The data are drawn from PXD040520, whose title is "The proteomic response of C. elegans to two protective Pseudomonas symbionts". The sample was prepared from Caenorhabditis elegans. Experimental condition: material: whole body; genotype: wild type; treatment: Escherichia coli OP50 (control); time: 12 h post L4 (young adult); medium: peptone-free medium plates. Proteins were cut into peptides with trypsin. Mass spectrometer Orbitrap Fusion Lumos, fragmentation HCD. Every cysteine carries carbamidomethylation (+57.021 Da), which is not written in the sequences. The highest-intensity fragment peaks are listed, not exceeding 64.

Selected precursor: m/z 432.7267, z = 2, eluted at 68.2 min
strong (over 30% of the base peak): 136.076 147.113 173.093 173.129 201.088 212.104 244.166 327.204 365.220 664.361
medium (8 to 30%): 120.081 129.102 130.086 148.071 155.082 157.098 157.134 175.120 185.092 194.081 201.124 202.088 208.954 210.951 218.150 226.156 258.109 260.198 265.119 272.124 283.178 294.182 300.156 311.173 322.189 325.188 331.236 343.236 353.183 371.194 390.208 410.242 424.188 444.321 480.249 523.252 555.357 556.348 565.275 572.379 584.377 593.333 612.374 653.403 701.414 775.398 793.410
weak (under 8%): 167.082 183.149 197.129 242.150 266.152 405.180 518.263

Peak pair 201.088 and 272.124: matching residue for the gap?
The step is 71.036; alanine (A) has residue mass 71.037 and matches it.

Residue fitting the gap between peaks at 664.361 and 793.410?
The distance between the peaks is 129.049, which fits the residue mass of glutamate (E), 129.043.

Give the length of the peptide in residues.
8 amino acid residues.

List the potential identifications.
AEALDAFK
Confidence: secure, 99%

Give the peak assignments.
* 147.113 = y1
* 294.182 = y2
* 365.220 = y3
* 480.249 = y4
* 593.333 = y5
* 664.361 = y6
* 793.410 = y7
* 201.088 = b2
* 272.124 = b3
* 129.102 = y1-H2O
* 130.086 = y1-NH3
* 775.398 = y7-H2O
* 173.093 = a2
* 300.156 = int ALD
* 371.194 = int ALDA
* 120.081 = Imm-F